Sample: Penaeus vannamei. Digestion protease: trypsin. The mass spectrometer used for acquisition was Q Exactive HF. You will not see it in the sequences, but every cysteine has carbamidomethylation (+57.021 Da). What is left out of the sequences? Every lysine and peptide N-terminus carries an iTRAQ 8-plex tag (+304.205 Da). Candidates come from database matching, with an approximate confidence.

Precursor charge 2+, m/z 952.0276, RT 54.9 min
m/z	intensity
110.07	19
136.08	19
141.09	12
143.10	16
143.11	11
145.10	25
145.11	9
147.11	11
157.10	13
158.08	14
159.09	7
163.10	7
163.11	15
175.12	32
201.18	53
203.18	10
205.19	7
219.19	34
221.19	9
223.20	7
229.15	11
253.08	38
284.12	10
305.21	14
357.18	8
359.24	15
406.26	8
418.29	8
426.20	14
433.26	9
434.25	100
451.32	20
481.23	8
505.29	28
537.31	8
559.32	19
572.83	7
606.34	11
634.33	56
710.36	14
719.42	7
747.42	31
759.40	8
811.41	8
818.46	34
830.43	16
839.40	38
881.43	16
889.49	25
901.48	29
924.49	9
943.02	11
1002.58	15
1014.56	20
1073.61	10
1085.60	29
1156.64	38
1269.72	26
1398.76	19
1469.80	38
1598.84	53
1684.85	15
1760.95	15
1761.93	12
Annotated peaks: {"y1": 175.12, "y3": 359.24, "a1": 406.26, "b1": 434.25, "b2": 505.29, "y5": 559.32, "a3": 606.34, "b3": 634.33, "a4": 719.42, "b4": 747.42, "y7": 759.40, "b5": 818.46, "y8": 830.43, "b6": 889.49, "y9": 901.48, "parent-18^2": 943.02, "b7": 1002.58, "y10": 1014.56, "b8": 1073.61, "y11": 1085.60, "y12": 1156.64, "y13": 1269.72, "y14": 1398.76, "y15": 1469.80}
ID: EAELAALAAAEAELAR
Est. probability: 0.99
Modified residues: only the fixed ones
Precursor mass error: +2.2 ppm
Bonds covered: 12 of 15
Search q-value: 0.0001
Protein: Calphotin (C7M84_023934, A0A423U2N3)
Taxon: Penaeus vannamei
Order taken from the database: A10-E11, A12-E13, L14-A15